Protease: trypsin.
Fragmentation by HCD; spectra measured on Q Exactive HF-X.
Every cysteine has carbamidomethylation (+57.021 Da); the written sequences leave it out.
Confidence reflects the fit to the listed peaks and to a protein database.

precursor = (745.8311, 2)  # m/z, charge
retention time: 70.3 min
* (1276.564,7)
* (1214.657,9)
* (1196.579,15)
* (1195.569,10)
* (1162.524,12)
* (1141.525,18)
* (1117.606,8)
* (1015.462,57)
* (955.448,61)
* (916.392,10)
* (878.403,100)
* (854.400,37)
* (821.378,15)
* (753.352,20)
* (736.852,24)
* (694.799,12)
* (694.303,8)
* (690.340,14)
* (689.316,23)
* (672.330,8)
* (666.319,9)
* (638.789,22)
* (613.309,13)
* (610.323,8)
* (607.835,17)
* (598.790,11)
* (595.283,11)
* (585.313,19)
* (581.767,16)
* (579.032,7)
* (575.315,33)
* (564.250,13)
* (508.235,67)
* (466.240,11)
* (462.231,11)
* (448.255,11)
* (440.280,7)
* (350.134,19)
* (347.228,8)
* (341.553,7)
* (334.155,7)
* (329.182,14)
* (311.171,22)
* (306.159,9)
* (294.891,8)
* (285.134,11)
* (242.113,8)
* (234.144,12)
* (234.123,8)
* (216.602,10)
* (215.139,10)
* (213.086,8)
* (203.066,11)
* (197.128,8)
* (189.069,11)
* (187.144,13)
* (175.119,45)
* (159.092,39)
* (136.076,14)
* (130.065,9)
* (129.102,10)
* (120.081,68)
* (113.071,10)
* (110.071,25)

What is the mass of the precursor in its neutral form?
1489.648 Da, which is the difference m/z − 1.00728 multiplied by 2.

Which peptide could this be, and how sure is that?
SDFWTTSAEYQR [high, 99%]

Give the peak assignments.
{"imm(F)": 120.081, "imm(Y)": 136.076, "imm(W)": 159.092, "y1": 175.119, "b2": 203.066, "b3": 350.134, "y3": 466.240, "y4": 595.283, "y5": 666.319, "y6": 753.352, "y7": 854.400, "y8": 955.448, "y9": 1141.525}

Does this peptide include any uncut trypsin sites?
The peptide contains none.